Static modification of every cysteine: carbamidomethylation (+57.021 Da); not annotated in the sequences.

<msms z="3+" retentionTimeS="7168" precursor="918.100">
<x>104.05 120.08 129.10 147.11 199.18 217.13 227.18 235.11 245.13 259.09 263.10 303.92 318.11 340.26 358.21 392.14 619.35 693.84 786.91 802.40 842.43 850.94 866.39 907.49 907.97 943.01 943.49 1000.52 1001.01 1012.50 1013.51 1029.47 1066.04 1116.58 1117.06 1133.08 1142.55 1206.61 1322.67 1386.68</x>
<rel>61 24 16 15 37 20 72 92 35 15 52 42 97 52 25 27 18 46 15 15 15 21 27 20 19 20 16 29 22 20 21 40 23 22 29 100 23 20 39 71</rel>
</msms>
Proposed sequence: DFEETMDALQADIDQLEAEKAELK
Certainty: 90%
Monoisotopic mass: 2751.2797 Da | Share of listed intensity explained: 40% | Bond coverage: 10 of 23 | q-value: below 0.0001 | Protein's organism: Mus musculus
Peaks accounted for:
- 147.11: y1+
- 786.91: y14++
- 850.94: y15++
- 907.49: y16++
- 943.01: y17++
- 1000.52: y18++
- 1066.04: y19++
- 1116.58: y20++
- 263.10: b2+
- 392.14: b3+
- 129.10: y1-H2O+
- 842.43: y15-NH3++
- 235.11: a2+
- 318.11: internal MDA
- 104.05: Imm-M
- 120.08: Imm-F

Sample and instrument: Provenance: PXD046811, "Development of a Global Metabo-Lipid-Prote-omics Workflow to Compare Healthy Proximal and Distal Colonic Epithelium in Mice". The sample is from Mus musculus. Recorded for this sample: genotype: wild type; health: healthy. Peptides were produced with trypsin as the protease. Instrument used: Q Exactive HF-X. Fragmentation used: HCD.